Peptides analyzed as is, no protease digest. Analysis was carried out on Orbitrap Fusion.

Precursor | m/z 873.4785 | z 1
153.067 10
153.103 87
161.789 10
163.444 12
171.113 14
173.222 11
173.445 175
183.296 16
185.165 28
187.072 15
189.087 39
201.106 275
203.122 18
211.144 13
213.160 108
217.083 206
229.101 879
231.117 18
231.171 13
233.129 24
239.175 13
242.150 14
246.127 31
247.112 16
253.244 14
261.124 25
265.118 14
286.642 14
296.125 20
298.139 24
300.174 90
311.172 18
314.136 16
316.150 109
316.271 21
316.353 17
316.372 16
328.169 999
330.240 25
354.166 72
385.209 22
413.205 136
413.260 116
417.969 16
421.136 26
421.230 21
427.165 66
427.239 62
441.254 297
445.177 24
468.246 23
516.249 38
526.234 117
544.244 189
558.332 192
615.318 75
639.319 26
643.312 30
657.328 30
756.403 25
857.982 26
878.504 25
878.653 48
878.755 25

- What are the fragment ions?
  189.087 [a2]; 213.160 [y2-H2O]; 217.083 [b2]; 231.171 [y2]; 316.150 [b3]; 328.169 [VPM internal]; 330.240 [y3]; 385.209 [a4]; 413.205 [b4]; 427.239 [VPMV internal]; 441.254 [PMVL internal]; 516.249 [a5]; 526.234 [b5-H2O]; 544.244 [b5]; 558.332 [y5]; 615.318 [a6]; 643.312 [b6]; 756.403 [b7]

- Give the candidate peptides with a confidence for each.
  SEVPMVLV (very high)

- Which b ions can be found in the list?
  b2, b3, b4, b5, b6 and b7.

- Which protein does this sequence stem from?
  Arf-GAP with GTPase, ANK repeat and PH domain-containing protein 3 (AGAP3, Q96P47), residues 189 to 196.

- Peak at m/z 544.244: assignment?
  m/z 544.244 is labelled b5, which refers to the first 5 residues (SEVPM), charge 1+.

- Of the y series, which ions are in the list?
  y2, y3 and y5.